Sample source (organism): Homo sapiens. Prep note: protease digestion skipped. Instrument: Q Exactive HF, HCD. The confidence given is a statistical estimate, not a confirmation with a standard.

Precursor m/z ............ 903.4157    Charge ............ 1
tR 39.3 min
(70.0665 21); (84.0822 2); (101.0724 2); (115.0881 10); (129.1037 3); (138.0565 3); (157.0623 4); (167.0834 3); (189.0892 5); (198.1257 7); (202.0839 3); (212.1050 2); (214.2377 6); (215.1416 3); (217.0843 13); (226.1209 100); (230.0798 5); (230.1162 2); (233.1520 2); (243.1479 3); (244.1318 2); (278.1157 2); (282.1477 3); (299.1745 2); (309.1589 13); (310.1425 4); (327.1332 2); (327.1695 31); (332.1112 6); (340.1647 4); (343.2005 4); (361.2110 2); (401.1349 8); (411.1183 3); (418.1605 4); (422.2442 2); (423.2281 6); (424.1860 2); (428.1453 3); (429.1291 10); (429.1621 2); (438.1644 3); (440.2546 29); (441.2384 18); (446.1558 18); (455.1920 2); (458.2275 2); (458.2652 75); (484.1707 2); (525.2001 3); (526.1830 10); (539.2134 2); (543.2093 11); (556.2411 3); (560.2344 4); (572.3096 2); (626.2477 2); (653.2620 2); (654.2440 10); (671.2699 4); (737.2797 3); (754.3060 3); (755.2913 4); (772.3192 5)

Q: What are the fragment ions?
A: y2 at 233.1520, y3 at 361.2110, y4 at 458.2652, y5 at 572.3096, b2 at 217.0843, b3 at 332.1112, b4 at 446.1558, b5 at 543.2093, b6 at 671.2699, b7 at 772.3192, y2-H2O at 215.1416, y3-H2O at 343.2005, y4-H2O at 440.2546, y4-NH3 at 441.2384, b4-H2O at 428.1453, b4-NH3 at 429.1291, b5-H2O at 525.2001, b5-NH3 at 526.1830, b6-H2O at 653.2620, b6-NH3 at 654.2440, b7-H2O at 754.3060, b7-NH3 at 755.2913, a2 at 189.0892, a4 at 418.1605, internal-PQ-CO at 198.1257, internal-DN-CO at 202.0839, internal-NP at 212.1050, internal-PQ at 226.1209, internal-DN at 230.0798, internal-QT at 230.1162, internal-PQT-H2O at 309.1589, internal-DNP at 327.1332, internal-PQT at 327.1695, internal-NPQ at 340.1647, internal-DNPQ at 455.1920, Imm-P at 70.0665, Imm-Q at 101.0724

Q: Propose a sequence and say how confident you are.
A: SEDNPQTL
Match confidence: 99%

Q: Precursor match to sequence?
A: The expected m/z is 903.4054, making the error +11.4 ppm.

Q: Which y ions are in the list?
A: y2, y3, y4 and y5.

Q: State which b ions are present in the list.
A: b2, b3, b4, b5, b6 and b7.